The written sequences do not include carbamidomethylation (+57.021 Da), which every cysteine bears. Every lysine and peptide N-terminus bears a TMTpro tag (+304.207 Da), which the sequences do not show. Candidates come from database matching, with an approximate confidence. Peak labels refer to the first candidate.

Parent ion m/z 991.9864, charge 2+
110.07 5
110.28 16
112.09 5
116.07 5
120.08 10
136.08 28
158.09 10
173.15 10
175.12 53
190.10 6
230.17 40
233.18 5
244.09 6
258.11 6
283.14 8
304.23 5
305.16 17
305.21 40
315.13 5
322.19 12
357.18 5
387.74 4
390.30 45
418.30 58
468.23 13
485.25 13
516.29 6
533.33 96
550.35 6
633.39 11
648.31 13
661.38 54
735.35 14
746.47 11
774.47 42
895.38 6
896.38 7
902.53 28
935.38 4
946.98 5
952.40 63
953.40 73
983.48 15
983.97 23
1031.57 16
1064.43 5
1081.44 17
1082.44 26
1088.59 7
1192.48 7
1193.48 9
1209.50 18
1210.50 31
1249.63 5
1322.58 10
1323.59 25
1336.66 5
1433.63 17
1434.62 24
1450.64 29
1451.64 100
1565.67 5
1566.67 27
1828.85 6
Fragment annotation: y_1 = 175.12 | y_2 = 322.19 | y_3 = 485.25 | y_4 = 648.31 | y_5 = 735.35 | y_6 = 895.38 | y_7 = 952.40 | y_8 = 1081.44 | y_9 = 1209.50 | y_10 = 1322.58 | y_11 = 1450.64 | y_12 = 1565.67 | b_1 = 418.30 | b_2 = 533.33 | b_3 = 661.38 | b_4 = 774.47 | b_5 = 902.53 | b_6 = 1031.57 | b_7 = 1088.59 | y_1-17 = 158.09 | y_2-17 = 305.16 | y_3-17 = 468.23 | y_7-17 = 935.38 | y_9-17 = 1192.48 | y_11-17 = 1433.63 | a_1 = 390.30 | a_3 = 633.39 | a_4 = 746.47 | int(DQ) = 244.09 | int(QE) = 258.11 | int(QEG) = 315.13 | int(DQL) = 357.18 | R-17 immonium = 112.09 | F immonium = 120.08 | Y immonium = 136.08 | whole tag = 305.21 | y_6 M+1 = 896.38 | y_7 M+1 = 953.40 | y_9-17 M+1 = 1193.48 | y_11-17 M+1 = 1434.62
Ranking:
1. IDQLQEGCSYYFR, confident, 99%
Modified residues: only the fixed ones
Chemical formula: C82[13C]7H132N20[15N]2O27S
Mass error: +2.7 ppm
Share of listed intensity explained: 70%
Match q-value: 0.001
Measured neutral mass: 1981.958 Da
Residues whose order the peaks leave open: none

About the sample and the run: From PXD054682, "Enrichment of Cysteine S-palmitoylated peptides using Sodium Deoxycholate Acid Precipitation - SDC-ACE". Organisms in this study: Acyrthosiphon pisum and Mus musculus. Experimental condition: material: tissue membrane protein fraction (pooled TMT mix of six tissues); tmt channels: kidney, heart, brain, liver, brown adipose tissue, white adipose tissue (2 replicates each), tissue mixture; extract: SDC-ACE enriched de-palmitoylated peptides; method: TMTpro labelling, high pH RP fractionation, Orbitrap Exploris 480, HCD; fraction: high pH fraction 04. The sample was digested using trypsin. Acquired with HCD fragmentation.